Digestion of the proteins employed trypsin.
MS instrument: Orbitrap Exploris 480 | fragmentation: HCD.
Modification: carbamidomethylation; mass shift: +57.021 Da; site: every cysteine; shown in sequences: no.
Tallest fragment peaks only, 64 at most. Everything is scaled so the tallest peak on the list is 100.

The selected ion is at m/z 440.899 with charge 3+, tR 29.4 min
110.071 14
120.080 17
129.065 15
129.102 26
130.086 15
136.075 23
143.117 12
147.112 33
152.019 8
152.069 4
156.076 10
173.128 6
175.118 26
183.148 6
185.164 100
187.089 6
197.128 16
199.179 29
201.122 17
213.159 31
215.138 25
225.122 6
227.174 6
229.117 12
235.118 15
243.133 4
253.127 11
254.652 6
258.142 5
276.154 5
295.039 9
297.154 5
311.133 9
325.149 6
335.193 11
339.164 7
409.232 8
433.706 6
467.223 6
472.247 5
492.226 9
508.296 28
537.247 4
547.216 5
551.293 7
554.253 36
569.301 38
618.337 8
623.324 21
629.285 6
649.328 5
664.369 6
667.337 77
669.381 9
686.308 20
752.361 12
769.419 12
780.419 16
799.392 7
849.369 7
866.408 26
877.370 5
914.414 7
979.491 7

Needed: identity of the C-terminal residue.
The residue is histidine (H).

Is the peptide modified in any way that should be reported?
No, none to report.

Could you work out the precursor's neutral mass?
From (m/z − 1.00728) × 3 we get 1319.675 Da.

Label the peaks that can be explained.
156.076,y(1)+
253.127,y(2)+
409.232,y(3)+
508.296,y(4)+
254.652,y(4)++
623.324,y(5)+
752.361,y(6)+
866.408,y(7)+
433.706,y(7)++
979.491,y(8)+
213.159,b(2)+
235.118,y(2)-H2O+
849.369,y(7)-NH3+
185.164,a(2)+
110.071,Imm-H

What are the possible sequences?
LVELNEDVRPH
ID confidence: 0.99

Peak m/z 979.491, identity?
Ion: y(8)+. m/z: 979.491. Corresponds to the last 8 residues (LNEDVRPH), charge 1+.

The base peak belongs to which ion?
At m/z 185.164: a(2)+, corresponding to the first 2 residues (LV), charge 1+, minus CO.

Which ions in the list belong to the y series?
y1, y2, y3, y4, y5, y6, y7 and y8.

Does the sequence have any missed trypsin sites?
None were missed.